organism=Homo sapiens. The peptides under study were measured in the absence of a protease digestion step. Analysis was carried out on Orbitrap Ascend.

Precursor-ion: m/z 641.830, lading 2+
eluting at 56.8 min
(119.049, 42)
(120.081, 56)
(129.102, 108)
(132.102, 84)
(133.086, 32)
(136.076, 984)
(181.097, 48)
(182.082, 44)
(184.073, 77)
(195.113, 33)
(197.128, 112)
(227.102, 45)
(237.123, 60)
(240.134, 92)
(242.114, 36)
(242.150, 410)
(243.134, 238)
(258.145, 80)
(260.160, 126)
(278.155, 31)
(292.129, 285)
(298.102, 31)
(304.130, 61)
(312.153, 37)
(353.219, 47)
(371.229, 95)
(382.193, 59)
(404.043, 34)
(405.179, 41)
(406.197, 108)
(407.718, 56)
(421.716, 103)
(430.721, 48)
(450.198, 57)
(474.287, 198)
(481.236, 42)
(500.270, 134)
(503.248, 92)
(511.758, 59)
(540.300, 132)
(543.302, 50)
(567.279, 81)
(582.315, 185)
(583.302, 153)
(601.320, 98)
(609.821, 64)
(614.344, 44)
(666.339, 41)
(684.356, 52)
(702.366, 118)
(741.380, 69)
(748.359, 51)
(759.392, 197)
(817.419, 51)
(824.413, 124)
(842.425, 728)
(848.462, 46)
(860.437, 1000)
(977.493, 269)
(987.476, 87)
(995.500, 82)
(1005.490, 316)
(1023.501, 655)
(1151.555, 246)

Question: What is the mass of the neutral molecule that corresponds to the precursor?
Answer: The neutral mass is 1281.645 Da, from (m/z − 1.00728) × 2.

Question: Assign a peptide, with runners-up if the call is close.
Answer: KEIETTGTYQL, confident, 99%

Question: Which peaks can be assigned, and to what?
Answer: 132.10: y(1); 136.08: imm Y; 240.13: b(2)-H2O; 242.15: y(2)-H2O; 243.13: y(2)-NH3; 258.15: b(2); 260.16: y(2); 292.13: internal-YQ; 353.22: b(3)-H2O; 371.23: b(3); 406.20: y(3)-NH3; 421.72: b(8)-H2O^2+; 430.72: b(8)^2+; 450.20: internal-GTYQ; 500.27: b(4); 503.25: b(9)-H2O^2+; 567.28: b(10)-H2O^2+; 601.32: b(5); 684.36: b(6)-H2O; 702.37: b(6); 741.38: b(7)-H2O; 759.39: b(7); 842.43: b(8)-H2O; 860.44: b(8); 995.50: a(9); 1005.49: b(9)-H2O; 1023.50: b(9); 1151.56: b(10)

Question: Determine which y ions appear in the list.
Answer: y1 and y2.

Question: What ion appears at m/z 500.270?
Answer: The peak at m/z 500.270 comes from b(4), that is, the first 4 residues (KEIE), charge 1+.